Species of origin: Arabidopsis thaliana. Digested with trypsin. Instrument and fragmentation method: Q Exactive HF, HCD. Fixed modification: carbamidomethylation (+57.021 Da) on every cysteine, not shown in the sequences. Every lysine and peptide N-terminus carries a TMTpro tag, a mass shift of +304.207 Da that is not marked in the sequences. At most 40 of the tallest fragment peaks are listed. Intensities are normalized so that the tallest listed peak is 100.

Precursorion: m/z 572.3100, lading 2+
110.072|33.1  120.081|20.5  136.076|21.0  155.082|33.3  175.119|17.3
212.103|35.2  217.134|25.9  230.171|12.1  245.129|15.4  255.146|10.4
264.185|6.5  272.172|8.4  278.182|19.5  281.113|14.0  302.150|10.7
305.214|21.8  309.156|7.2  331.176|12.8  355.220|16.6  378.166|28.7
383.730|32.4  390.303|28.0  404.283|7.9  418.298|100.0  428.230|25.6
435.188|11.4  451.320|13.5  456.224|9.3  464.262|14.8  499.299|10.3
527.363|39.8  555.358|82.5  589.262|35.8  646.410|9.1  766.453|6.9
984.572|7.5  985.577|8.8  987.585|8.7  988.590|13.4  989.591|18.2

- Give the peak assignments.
  281.113 (y2 +FD) | 378.166 (y3 +P) | 435.188 (y4 +G) | 589.262 (y6 +PG) | 418.298 (b1 +L) | 555.358 (b2 +H) | 355.220 (b4++ +PG) | 766.453 (b5 +G) | 383.730 (b5++) | 390.303 (a1) | 527.363 (a2) | 155.082 (int. PG) | 212.103 (int. PGG) | 217.134 (int. PF-CO) | 245.129 (int. PF) | 302.150 (int. GPF) | 309.156 (int. PGGP) | 456.224 (int. PGGPF) | 110.072 (immonium H) | 120.081 (immonium F) | 305.214 (tag ion)

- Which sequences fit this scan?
  LHPGGPFD
Match confidence: very high, 98%